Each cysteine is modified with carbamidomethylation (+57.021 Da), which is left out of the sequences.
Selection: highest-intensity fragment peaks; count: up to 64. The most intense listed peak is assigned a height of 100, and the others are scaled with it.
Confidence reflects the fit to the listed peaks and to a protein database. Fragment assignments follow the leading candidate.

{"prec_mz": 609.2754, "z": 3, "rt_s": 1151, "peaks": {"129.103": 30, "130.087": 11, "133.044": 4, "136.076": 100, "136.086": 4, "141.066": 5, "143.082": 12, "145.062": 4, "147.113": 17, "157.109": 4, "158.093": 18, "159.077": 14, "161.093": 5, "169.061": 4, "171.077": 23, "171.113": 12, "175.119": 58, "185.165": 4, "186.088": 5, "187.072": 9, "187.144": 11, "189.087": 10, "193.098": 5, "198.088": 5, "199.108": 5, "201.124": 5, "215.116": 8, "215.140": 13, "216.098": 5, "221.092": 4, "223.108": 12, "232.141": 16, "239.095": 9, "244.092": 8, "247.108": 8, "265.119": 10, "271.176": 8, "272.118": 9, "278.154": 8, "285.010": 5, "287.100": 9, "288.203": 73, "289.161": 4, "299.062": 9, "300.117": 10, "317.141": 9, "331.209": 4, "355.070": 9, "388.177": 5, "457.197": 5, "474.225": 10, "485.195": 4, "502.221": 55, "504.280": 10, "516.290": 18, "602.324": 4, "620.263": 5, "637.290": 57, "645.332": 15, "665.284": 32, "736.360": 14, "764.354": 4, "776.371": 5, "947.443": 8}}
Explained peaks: 136.076 Imm-Y | 175.119 y1 | 637.290 a5 | 502.221 b4 | 665.284 b5 | 516.290 y5 | 158.093 y1-NH3 | 232.141 y2 | 645.332 y6 | 736.360 a6 | 171.113 int AV | 300.117 b2-NH3 | 474.225 y9++ | 287.100 int N(deam)GN | 317.141 b2 | 215.116 y2-NH3 | 244.092 int EN | 947.443 y9 | 216.098 int EN-CO | 186.088 int AN | 776.371 y7 | 388.177 b3 | 133.044 Imm-C(cam) | 331.209 y3 | 157.109 y1-H2O | 485.195 b4-NH3 | 764.354 b6
Match: RCANYVN(deam)GNMENAVGR
Probability correct: 0.95
Formula: C72H116N26O26S2
Monoisotopic mass: 1824.7996 Da
Matched intensity: 56%
Bond coverage: 12 of 15
Source protein: Neprilysin (MME, P08473)
Location: 410-425
Protein's organism: Homo sapiens
Residues whose order the peaks leave open: R1-C2, G8-N9, N12-A13

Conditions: Organism(s): Homo sapiens. Sample details: material: urinary exosomes. Cleavage enzyme: trypsin. Fragmentation technique: HCD.